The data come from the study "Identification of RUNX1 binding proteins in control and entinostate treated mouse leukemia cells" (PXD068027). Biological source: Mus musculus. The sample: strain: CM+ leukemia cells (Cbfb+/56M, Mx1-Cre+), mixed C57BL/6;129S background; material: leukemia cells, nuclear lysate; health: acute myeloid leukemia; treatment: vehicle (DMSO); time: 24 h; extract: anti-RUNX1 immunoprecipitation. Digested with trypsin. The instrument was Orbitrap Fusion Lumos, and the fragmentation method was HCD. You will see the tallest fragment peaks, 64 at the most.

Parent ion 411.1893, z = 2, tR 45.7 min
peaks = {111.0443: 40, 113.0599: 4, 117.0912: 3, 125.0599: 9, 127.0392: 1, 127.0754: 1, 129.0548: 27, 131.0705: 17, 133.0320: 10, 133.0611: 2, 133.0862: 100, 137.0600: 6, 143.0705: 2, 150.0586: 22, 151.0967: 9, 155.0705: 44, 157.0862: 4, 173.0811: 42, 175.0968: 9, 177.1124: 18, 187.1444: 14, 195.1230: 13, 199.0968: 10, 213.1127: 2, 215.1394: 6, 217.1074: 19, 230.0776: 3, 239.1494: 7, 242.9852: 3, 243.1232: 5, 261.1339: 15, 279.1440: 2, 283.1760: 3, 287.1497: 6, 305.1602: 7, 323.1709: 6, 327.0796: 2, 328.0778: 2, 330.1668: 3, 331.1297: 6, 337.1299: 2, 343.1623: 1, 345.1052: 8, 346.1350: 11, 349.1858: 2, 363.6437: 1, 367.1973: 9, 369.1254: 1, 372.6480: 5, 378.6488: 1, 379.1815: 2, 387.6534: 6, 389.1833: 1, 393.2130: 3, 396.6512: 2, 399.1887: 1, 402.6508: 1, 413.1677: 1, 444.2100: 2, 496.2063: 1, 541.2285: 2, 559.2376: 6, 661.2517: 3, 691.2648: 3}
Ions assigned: [(150.0586, "y1"), (187.1444, "a2"), (215.1394, "b2"), (330.1668, "b3"), (444.2100, "b4"), (541.2285, "b5-H2O"), (559.2376, "b5")]
Proposed peptide: TLDNDIM
How sure: possible
Competing matches: nothing close
Observed mass: 820.364 Da